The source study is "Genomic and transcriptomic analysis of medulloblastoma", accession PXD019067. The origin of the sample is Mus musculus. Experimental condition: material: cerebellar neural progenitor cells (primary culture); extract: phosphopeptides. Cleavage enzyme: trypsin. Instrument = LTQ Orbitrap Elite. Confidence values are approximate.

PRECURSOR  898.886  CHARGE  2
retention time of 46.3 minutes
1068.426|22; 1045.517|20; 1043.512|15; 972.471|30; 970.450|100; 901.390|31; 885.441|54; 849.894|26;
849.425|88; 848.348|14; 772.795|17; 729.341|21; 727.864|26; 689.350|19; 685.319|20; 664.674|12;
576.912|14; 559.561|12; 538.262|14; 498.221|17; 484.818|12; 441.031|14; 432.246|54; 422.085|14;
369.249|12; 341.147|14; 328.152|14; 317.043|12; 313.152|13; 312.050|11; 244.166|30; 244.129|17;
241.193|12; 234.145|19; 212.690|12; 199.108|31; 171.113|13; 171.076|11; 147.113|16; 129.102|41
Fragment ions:
y9-H3PO4 970.450
y4 432.246
y1-H2O 129.102
b2 199.108
p-H3PO4²⁺ 849.894
y9 1068.426
b7 729.341
y6 689.350
y2 234.145
b5-H2O 498.221
y1 147.113
b3 328.152
a2 171.113
Candidates, best first: {"TPESTNVPS[+79.9663]DQEPTSK": "99%"}
Mods: phosphorylation on S9
Formula: C70H114N19O34P
Monoisotopic mass: 1795.7513 Da
Backbone bonds with an ion: 7 of 15
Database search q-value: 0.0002
Taxon: Mus musculus
Observed mass: 1795.757 Da
Order taken from the database: T1-P2, S4-V7, P8-D10, Q11-E12, P13-T14